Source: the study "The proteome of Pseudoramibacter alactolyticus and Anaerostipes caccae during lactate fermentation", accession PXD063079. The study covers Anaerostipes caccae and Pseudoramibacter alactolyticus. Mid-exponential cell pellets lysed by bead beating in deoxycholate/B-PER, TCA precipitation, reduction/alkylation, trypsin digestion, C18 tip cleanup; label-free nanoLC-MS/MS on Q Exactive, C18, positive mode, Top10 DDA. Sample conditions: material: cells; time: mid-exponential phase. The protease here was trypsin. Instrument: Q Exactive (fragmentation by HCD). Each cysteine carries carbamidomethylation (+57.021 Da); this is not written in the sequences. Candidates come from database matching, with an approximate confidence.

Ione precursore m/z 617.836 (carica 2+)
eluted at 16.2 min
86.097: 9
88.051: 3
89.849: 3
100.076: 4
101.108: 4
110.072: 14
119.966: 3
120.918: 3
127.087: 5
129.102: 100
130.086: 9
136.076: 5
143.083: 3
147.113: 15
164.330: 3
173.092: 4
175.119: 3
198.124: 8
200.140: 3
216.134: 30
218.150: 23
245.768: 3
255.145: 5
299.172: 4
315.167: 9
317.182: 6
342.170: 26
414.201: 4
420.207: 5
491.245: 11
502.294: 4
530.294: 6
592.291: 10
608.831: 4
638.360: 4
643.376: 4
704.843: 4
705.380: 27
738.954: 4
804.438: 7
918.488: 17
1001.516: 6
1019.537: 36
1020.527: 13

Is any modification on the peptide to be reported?
No.

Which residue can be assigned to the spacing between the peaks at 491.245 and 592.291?
With a residue mass of 101.048, threonine (T) matches the gap of 101.046.

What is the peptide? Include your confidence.
SKTNVLTASDAK
Confidence: 0.99
Also possible: -

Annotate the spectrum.
- 86.097: imm(L/I)
- 101.108: imm(K)
- 129.102: y1-H2O
- 130.086: y1-NH3
- 147.113: y1
- 173.092: int. TA
- 198.124: b2-H2O
- 200.140: y2-H2O
- 216.134: b2
- 218.150: y2
- 299.172: b3-H2O
- 315.167: y3-H2O
- 317.182: b3
- 414.201: b4-NH3
- 420.207: y4
- 491.245: y5
- 530.294: b5
- 592.291: y6
- 608.831: p-H2O++
- 643.376: b6
- 705.380: y7
- 804.438: y8
- 918.488: y9
- 1001.516: y10-H2O
- 1019.537: y10

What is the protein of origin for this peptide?
Bacterial pre-peptidase domain protein (ANACAC_00641, B0MAR5, Anaerostipes caccae), residues 325 to 336.

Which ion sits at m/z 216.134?
The peak at m/z 216.134 is assigned to b2, which represents the first 2 residues (SK), charge 1+.

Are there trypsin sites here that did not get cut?
1 (after K2).

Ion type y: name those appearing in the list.
y1, y2, y4, y5, y6, y7, y8, y9 and y10.